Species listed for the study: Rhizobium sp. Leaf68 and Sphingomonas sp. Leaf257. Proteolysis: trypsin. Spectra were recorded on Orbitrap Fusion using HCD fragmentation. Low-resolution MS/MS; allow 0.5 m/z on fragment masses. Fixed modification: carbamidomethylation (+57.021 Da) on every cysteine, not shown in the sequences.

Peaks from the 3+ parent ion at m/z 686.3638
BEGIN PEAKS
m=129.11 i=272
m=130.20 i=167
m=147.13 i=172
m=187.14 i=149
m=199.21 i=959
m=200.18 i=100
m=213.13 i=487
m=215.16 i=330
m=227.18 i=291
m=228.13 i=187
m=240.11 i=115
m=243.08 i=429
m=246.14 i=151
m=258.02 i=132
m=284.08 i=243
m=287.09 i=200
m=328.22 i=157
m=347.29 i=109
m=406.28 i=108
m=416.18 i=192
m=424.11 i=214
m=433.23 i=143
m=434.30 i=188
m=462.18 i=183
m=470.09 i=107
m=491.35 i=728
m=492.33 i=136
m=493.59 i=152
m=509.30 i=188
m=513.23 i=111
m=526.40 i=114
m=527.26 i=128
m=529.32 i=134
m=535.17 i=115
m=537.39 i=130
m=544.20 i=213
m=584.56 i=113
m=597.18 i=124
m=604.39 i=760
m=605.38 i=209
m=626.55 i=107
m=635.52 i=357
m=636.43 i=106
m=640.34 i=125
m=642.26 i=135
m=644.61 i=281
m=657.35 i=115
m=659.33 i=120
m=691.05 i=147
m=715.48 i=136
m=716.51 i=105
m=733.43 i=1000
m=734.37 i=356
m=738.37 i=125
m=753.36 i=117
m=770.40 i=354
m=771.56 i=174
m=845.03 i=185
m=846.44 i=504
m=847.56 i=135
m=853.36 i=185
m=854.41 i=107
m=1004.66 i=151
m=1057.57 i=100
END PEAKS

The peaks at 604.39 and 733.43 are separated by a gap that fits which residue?
For a gap of 129.04, the match is glutamate (E), with residue mass 129.04.

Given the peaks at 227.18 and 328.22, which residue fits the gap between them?
The spacing of 101.04 matches threonine (T), whose residue mass is 101.05.

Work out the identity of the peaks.
733.43 is y(7), 199.21 is a(2), 604.39 is y(6), 491.35 is y(5), 846.44 is y(8), 635.52 is y(13)-H2O^2, 734.37 is y(7) iso1, 770.40 is b(7), 227.18 is b(2), 644.61 is y(13)^2, 129.11 is y(1)-H2O, 605.38 is y(6) iso1, 434.30 is y(4), 771.56 is b(7) iso1, 147.13 is y(1), 328.22 is b(3), 1004.66 is y(10), 246.14 is y(2) or y(5)^2, 492.33 is y(5) iso1, 847.56 is y(8) iso1, 527.26 is b(10)^2, 753.36 is b(7)-NH3, 513.23 is b(5), 347.29 is y(3)

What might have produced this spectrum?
{"LITGQEQPDAGTIEIGSTVK": "99%"}